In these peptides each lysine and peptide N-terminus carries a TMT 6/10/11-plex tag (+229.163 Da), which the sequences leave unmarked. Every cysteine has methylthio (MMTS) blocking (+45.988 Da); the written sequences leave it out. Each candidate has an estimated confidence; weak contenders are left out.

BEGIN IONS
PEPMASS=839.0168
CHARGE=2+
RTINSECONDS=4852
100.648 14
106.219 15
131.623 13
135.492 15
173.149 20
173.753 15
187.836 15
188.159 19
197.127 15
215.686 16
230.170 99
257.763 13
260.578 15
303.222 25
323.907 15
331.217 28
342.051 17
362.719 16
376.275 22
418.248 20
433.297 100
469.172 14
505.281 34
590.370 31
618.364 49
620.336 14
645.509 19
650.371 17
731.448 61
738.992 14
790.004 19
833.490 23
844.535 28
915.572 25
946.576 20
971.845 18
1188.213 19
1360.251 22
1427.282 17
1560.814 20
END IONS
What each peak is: 376.275 (y1) | 433.297 (y2) | 833.490 (y6) | 946.576 (y7) | 331.217 (b1) | 418.248 (b2) | 505.281 (b3) | 618.364 (b4) | 731.448 (b5) | 844.535 (b6) | 915.572 (b7) | 303.222 (a1) | 590.370 (a4) | 230.170 (cleaved tag)
Match: TSSIIIALTDGK (99%)
Modifications: only the fixed ones
Calculated mass: 1676.0126 Da
Share of listed intensity explained: 57%
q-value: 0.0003
Source protein: Anthrax toxin receptor (ANTXR2, A0A5F9DHV7)
Precursor neutral mass: 1676.019 Da

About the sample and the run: Sample source (organism): Oryctolagus cuniculus. The protein sample was treated with trypsin for digestion. Precursors were fragmented using HCD; instrument: Q Exactive.